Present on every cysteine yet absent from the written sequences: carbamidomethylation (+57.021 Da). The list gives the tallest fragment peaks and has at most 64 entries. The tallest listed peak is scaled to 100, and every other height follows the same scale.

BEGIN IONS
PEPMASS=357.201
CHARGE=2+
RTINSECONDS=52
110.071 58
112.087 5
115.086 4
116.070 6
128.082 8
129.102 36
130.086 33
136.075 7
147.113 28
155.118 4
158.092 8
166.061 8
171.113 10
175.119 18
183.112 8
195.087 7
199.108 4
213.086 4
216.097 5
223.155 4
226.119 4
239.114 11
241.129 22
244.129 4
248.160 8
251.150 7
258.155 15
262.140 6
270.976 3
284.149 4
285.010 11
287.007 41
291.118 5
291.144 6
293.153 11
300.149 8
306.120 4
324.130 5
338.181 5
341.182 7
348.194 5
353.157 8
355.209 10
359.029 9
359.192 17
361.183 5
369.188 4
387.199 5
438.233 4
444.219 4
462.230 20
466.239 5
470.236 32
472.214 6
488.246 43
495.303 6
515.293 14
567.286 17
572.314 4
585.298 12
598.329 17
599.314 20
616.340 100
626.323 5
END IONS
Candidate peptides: {"HSAGLTK": 0.55, "something else": 0.45}
Observed mass: 712.387 Da
Annotation:
mz,ion
147.11,y1 +K
248.16,y2 +T
353.16,b4
466.24,b5 +L
567.29,b6 +T
284.15,b6²⁺
129.10,y1-H2O
130.09,y1-NH3
348.19,prec-H2O²⁺
216.10,internal-SAG
110.07,imm. H

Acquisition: Source organism: Homo sapiens. Sample details: strain: HEK293T; material: cells; genotype: overexpression of Flag-tagged Amuc_2172; treatment: bait: Flag-Amuc_2172; extract: anti-Flag immunoprecipitation. Proteins were subjected to digestion with trypsin. Fragmentation was carried out by HCD, with Orbitrap Fusion Lumos as the instrument.